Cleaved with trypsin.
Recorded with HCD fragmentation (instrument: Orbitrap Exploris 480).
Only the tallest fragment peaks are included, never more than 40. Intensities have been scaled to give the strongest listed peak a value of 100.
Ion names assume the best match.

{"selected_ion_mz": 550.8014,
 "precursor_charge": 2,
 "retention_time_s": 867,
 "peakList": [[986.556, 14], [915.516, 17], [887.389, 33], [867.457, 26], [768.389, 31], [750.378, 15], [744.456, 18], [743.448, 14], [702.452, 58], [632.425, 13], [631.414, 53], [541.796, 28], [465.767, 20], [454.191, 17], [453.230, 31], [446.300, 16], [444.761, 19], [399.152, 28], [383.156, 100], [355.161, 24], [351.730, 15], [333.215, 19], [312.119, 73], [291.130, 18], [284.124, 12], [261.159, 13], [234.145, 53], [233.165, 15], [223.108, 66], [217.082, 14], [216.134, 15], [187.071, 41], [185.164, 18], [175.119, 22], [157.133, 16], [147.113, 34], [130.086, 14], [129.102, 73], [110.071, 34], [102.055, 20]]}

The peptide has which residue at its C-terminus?
K = lysine.

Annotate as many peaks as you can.
102.055 imm(E), 129.102 y1-H2O, 130.086 y1-NH3, 147.113 y1, 216.134 y2-H2O, 234.145 y2, 333.215 y3, 351.730 y7²⁺, 399.152 b4, 444.761 y9²⁺, 446.300 y4, 541.796 prec-H2O²⁺, 631.414 y6, 702.452 y7, 750.378 b8-H2O, 768.389 b8, 867.457 b9

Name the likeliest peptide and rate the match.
{"[-17.0265]-QTGEAGKLVSK": 0.99}

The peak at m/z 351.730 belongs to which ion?
The peak at m/z 351.730 is assigned to y7²⁺, which represents the last 7 residues (AGKLVSK), charge 2+.

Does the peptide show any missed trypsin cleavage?
1, namely after K7.